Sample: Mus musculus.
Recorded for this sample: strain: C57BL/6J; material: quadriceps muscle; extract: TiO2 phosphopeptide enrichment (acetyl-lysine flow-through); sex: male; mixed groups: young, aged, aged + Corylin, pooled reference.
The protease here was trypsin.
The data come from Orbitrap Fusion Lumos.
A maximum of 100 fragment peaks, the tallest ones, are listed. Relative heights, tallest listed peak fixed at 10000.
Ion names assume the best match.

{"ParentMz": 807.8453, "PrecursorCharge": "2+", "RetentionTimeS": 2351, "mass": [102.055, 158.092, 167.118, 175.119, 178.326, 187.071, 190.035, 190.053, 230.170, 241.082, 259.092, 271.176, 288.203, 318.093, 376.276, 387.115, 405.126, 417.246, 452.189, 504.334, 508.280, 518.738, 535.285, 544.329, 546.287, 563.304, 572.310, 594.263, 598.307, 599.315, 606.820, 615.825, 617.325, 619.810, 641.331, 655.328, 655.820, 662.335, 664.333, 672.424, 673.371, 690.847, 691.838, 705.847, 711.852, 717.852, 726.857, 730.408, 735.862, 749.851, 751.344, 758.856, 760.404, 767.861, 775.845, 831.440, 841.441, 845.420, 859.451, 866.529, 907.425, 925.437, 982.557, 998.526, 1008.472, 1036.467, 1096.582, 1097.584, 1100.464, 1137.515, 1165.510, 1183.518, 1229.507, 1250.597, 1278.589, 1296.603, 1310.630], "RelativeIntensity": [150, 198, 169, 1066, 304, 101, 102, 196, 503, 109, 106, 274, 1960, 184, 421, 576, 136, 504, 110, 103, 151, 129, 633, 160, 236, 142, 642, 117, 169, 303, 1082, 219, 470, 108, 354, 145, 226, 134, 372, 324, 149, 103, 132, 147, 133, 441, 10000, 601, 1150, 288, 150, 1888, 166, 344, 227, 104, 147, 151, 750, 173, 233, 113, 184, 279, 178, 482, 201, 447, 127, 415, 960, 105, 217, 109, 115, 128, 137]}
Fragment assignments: y1 175.119; y2 288.203; y3 417.246; y4 546.287; y5 617.325; y6 730.408; y7 859.451; y8^2 508.280; y9^2 572.310; b1 190.053; y1-NH3 158.092; y2-NH3 271.176; y5-H2O 599.315; y7-H2O 841.441; y8-NH3 998.526; y9-H2O^2 563.304; y10-H3PO4^2 606.820; y11-H3PO4^2 664.333; b2-CH4SO 241.082; b9-H3PO4 1100.464; b10-H3PO4 1229.507; parent-H3PO4^2 758.856; parent-CH4SO^2 775.845; imm(E) 102.055
Likeliest peptide: (ac)-M(ox)DS(ph)QRELAEELR 99%
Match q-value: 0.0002 | Source protein: Kelch-like protein 41 (Klhl41, A2AUC9) | Organism: Mus musculus | Neutral mass: 1613.676 Da | Stretches of unproven order: D2-S3